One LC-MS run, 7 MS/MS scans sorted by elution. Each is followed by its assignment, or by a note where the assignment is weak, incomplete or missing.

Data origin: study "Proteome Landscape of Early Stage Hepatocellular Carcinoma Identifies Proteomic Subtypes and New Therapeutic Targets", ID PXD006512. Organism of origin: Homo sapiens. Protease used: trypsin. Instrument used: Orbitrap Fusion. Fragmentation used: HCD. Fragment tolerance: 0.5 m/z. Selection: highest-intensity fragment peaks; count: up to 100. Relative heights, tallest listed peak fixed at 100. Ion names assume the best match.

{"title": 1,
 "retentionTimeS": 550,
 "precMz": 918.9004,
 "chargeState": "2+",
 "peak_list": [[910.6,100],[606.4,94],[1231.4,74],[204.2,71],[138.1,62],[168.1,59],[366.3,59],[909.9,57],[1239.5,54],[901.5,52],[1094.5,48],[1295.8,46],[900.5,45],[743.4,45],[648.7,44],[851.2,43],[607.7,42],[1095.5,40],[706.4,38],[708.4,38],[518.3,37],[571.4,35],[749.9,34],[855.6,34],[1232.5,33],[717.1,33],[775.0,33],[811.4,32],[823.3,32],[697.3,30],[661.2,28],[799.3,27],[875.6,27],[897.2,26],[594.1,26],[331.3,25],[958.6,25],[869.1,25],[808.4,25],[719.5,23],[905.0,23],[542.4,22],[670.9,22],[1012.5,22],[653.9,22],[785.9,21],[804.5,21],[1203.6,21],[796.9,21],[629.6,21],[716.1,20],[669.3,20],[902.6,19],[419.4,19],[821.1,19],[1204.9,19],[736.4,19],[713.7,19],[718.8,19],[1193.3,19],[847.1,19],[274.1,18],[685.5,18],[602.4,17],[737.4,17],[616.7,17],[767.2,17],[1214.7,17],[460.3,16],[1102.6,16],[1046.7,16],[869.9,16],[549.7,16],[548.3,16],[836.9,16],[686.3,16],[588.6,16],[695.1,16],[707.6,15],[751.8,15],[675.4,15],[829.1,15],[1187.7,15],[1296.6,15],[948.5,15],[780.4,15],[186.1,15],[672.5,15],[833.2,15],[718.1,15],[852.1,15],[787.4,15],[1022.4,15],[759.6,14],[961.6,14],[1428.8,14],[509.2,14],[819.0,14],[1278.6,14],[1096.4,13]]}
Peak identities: 509.2 y4, 606.4 y5, 743.4 y6, 1295.8 y10, 648.7 y10^2, 717.1 y11^2, 542.4 b5, 736.4 b6, 851.2 b7, 1094.5 b9, 1231.4 b10, 1278.6 y10-17, 909.9 precursor-18^2, 852.1 b7 isotope, 1095.5 b9 isotope, 1232.5 b10 isotope, 1296.6 y10 isotope
Top hit: TDTSHH[Carbamidomethyl]DQDHPTFNK
Assignment confidence: very weak
Other possibilities: none

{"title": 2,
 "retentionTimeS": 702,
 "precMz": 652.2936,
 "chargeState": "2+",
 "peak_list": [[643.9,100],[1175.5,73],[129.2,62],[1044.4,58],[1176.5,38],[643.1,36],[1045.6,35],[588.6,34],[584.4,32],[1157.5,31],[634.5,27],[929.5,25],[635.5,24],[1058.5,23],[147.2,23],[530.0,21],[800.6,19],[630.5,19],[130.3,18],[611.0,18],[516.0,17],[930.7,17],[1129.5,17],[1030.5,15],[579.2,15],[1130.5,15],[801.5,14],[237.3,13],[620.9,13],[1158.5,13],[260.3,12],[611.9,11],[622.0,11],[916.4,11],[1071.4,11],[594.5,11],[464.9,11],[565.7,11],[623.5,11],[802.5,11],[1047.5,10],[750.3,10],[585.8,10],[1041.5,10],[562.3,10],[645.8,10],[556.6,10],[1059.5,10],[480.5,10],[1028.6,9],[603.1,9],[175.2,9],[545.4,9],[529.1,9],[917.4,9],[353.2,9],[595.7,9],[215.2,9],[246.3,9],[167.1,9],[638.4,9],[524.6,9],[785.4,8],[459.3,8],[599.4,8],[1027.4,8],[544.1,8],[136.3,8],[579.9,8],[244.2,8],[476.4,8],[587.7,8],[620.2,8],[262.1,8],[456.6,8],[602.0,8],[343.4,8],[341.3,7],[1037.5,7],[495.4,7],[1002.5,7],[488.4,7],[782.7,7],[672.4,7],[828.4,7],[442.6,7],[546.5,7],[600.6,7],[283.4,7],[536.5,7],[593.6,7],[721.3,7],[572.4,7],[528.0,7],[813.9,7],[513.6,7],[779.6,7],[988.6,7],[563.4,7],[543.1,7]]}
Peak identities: 147.2 y1, 246.3 y2, 562.3 y6, 800.6 y8, 929.5 y9, 1044.4 y10, 1175.5 y11, 588.6 y11^2, 260.3 b2, 1058.5 b10, 1157.5 b11, 129.2 y1-18, 1041.5 b10-17, 476.4 a4, 643.1 precursor-18^2, 930.7 y9 isotope, 1045.6 y10 isotope, 1059.5 b10 isotope, 1158.5 b11 isotope, 1176.5 y11 isotope
Top hit: KMDETDASSAVK and a sodium ion in place of a proton (+21.982 Da), position not fixed by the fragments
Assignment confidence: strong
Other possibilities: none
Protein's organism: Homo sapiens

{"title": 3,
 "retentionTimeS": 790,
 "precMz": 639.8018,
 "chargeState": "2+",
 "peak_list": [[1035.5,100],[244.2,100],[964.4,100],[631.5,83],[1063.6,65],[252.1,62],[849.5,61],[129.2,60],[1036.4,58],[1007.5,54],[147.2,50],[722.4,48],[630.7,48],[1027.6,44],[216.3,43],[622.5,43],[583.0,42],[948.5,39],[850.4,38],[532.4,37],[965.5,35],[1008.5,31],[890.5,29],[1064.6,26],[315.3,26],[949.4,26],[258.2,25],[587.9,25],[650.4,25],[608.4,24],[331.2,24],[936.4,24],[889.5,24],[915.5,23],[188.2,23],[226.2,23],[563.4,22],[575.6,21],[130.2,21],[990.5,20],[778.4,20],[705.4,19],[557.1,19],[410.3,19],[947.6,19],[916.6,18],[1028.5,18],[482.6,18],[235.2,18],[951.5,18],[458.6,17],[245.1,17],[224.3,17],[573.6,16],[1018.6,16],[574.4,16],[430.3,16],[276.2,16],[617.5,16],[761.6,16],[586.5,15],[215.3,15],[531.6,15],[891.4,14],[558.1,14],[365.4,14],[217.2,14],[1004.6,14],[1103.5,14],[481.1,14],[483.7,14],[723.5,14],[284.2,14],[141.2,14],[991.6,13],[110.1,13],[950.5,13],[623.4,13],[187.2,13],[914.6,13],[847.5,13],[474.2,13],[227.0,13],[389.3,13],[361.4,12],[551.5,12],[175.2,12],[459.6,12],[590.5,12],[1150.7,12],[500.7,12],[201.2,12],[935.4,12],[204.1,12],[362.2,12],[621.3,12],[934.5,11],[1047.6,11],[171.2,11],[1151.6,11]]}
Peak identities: 147.2 y1, 244.2 y2, 315.3 y3, 563.4 y5, 650.4 y6, 778.4 y7, 849.5 y8, 948.5 y9, 1063.6 y10, 532.4 y10^2, 583.0 y11^2, 216.3 b2, 331.2 b3, 430.3 b4, 964.4 b9, 1035.5 b10, 129.2 y1-18, 188.2 a2, 630.7 precursor-18^2, 850.4 y8 isotope, 949.4 y9 isotope, 965.5 b9 isotope, 1036.4 b10 isotope, 1064.6 y10 isotope
Top hit: NTDVAQSPEAPK with a sodium ion in place of a proton (+21.982 Da) (unlocalised)
Assignment confidence: strong
Other possibilities: none
Protein's organism: Homo sapiens

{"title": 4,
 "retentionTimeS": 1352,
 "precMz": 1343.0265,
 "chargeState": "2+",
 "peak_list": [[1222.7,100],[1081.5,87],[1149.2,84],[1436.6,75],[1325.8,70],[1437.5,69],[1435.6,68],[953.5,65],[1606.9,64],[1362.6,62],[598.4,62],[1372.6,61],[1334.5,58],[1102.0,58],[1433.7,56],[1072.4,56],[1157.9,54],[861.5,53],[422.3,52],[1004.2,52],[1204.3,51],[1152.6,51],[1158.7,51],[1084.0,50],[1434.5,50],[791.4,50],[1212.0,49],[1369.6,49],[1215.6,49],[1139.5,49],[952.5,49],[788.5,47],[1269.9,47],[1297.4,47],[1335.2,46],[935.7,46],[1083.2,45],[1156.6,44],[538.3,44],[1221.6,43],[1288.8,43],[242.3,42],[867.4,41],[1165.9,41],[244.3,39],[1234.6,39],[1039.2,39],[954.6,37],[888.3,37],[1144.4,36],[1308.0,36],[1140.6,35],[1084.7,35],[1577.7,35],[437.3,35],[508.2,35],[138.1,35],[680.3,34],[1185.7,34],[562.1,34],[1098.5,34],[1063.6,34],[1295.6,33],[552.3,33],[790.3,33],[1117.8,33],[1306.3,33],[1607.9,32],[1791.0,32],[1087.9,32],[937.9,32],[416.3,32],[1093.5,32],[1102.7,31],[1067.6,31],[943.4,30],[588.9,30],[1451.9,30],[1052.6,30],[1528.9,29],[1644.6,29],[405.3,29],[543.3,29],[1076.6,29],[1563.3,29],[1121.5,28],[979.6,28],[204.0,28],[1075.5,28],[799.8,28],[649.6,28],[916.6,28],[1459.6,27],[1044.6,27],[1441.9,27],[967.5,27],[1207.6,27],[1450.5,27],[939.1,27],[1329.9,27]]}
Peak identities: 422.3 y3, 680.3 y5, 952.5 y8, 1081.5 y9, 1152.6 y10, 1004.2 y16^2, 1084.0 y17^2, 242.3 b2, 1072.4 b8, 1372.6 b10, 405.3 y3-17, 1044.6 a8, 1207.6 a9, 790.3 b6-17 or y6-18
Top hit: IQEFC[Carbamidomethyl]EQHYHC[Carbamidomethyl]AEGSQEEC[Carbamidomethyl]DK isolated at M+1
Assignment confidence: very strong
Other possibilities: none
Monoisotopic mass: 2683.0374 Da
Bonds covered: 10 of 20
Protein's organism: Homo sapiens

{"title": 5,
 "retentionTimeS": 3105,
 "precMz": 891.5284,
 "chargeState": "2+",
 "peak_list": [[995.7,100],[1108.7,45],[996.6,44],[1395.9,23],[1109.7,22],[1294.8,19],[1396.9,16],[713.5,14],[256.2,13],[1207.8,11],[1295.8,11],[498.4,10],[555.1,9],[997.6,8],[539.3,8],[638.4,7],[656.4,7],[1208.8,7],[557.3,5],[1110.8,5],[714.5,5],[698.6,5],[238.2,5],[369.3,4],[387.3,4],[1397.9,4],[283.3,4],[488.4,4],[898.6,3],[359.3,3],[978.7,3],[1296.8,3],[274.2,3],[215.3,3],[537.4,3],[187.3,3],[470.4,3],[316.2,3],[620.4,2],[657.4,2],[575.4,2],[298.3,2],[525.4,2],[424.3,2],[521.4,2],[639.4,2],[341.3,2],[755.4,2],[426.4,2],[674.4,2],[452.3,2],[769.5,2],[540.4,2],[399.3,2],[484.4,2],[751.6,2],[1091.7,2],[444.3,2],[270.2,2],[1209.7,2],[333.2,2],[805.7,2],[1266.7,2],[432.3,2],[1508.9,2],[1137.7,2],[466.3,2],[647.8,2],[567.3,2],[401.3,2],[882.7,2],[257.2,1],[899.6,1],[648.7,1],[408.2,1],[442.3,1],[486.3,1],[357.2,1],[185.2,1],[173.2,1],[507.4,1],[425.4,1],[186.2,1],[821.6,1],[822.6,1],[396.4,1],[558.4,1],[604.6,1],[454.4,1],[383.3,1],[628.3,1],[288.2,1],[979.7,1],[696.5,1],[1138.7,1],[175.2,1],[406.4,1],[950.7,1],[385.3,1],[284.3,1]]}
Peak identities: 713.5 y7, 898.6 y8, 995.7 y9, 498.4 y9^2, 1108.7 y10, 555.1 y10^2, 1207.8 y11, 1294.8 y12, 1395.9 y13, 698.6 y13^2, 274.2 b3, 387.3 b4, 488.4 b5, 575.4 b6, 674.4 b7, 316.2 y3-17, 978.7 y9-17, 256.2 b3-18, 369.3 b4-18, 470.4 b5-18, 557.3 b6-18, 656.4 b7-18, 359.3 a4, 558.4 b6-18 isotope, 714.5 y7 isotope, 899.6 y8 isotope, 979.7 y9-17 isotope, 996.6 y9 isotope, 1109.7 y10 isotope, 1208.8 y11 isotope, 1295.8 y12 isotope, 1396.9 y13 isotope
Top hit: ATTITSVLPK[Carbamidomethyl]PALVASR
Assignment confidence: moderate
Other possibilities: none

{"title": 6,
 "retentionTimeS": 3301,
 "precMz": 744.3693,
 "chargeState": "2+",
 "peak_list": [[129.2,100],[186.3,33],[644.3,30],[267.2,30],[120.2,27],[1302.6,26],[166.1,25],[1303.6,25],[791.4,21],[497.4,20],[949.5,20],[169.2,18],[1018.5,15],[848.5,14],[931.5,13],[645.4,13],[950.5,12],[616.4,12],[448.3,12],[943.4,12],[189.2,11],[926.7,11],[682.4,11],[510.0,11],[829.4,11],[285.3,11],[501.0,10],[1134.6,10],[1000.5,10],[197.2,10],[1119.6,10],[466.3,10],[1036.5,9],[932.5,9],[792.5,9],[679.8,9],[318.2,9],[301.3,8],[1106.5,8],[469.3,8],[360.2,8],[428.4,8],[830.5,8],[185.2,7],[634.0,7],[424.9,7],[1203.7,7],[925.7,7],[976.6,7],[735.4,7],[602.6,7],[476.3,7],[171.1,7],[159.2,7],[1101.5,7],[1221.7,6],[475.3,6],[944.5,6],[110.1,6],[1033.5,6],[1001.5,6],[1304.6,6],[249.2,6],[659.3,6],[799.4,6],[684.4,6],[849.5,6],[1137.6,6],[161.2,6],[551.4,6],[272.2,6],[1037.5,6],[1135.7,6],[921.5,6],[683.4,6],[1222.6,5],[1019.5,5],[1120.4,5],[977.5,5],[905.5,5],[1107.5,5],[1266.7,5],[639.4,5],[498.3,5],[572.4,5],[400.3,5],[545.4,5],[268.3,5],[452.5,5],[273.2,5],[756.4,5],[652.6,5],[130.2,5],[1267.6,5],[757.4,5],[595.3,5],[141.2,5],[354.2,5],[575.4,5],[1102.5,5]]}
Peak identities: 166.1 y1, 267.2 y2, 354.2 y3, 659.3 y6, 943.4 y8, 1106.5 y9, 1302.6 y11, 186.3 b2, 545.4 b5, 682.4 b6, 829.4 b7, 976.6 b8, 1033.5 b9, 1134.6 b10, 1221.7 b11, 249.2 y2-18, 169.2 b2-17, 1203.7 b11-18, 735.4 precursor-18^2, 110.1 imm(H), 120.2 imm(F), 683.4 b6 isotope, 944.5 y8 isotope, 977.5 b8 isotope, 1107.5 y9 isotope, 1135.7 b10 isotope, 1222.6 b11 isotope, 1303.6 y11 isotope
Top hit: GKPVYHFFGTSTF
Assignment confidence: very strong
Other possibilities: none
Monoisotopic mass: 1486.7245 Da
Bonds covered: 10 of 12
Protein's organism: Homo sapiens

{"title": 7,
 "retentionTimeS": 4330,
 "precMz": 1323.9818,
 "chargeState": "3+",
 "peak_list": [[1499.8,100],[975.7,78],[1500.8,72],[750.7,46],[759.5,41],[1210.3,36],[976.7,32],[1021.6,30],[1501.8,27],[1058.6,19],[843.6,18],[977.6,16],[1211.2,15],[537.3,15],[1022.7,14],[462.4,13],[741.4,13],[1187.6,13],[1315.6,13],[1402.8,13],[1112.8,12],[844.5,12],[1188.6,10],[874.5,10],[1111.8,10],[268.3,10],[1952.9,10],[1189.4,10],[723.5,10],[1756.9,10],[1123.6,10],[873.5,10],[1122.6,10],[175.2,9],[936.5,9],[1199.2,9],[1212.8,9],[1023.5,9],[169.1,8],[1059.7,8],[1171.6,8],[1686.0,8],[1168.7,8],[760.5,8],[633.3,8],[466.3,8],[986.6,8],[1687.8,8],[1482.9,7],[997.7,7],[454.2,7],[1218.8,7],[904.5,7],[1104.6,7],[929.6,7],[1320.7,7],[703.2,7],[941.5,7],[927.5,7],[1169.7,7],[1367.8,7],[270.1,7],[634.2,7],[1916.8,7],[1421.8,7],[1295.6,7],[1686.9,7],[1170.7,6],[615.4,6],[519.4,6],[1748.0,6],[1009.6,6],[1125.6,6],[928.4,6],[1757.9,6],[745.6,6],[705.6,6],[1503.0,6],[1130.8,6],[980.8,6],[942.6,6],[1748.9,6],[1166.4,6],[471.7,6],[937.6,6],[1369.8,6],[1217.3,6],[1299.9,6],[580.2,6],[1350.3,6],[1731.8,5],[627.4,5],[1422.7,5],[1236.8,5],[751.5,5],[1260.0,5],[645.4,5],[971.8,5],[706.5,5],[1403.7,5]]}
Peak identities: 175.2 y1, 462.4 y4, 759.5 y7, 873.5 y8, 1058.6 y10, 1187.6 y11, 1315.6 y12, 1402.8 y13, 1499.8 y14, 750.7 y14^2, 1686.0 y15, 843.6 y15^2, 1756.9 y16, 1952.9 y18, 1111.8 y21^2, 633.3 b6, 936.5 b9, 1122.6 b10, 1748.9 b16, 1916.8 b18, 1009.6 b19^2, 645.4 y6-17, 1104.6 b10-18, 1731.8 b16-17, 741.4 y7-18 or y14-18^2, 760.5 y7 isotope, 937.6 b9 isotope, 1059.7 y10 isotope, 1188.6 y11 isotope, 1500.8 y14 isotope, 1686.9 y15 isotope, 1757.9 y16 isotope
Top hit: LFATEATSDWLN[Deamidated]ANNVPATPVAWPSQEGQNPSLSSIR
Assignment confidence: weak
Other possibilities: LFATEATSDWLNANN[Deamidated]VPATPVAWPSQEGQNPSLSSIR [very weak]; LFATEATSDWLNAN[Deamidated]NVPATPVAWPSQEGQNPSLSSIR [very weak]
Too few site-determining ions to place the modification firmly.
Protein's organism: Homo sapiens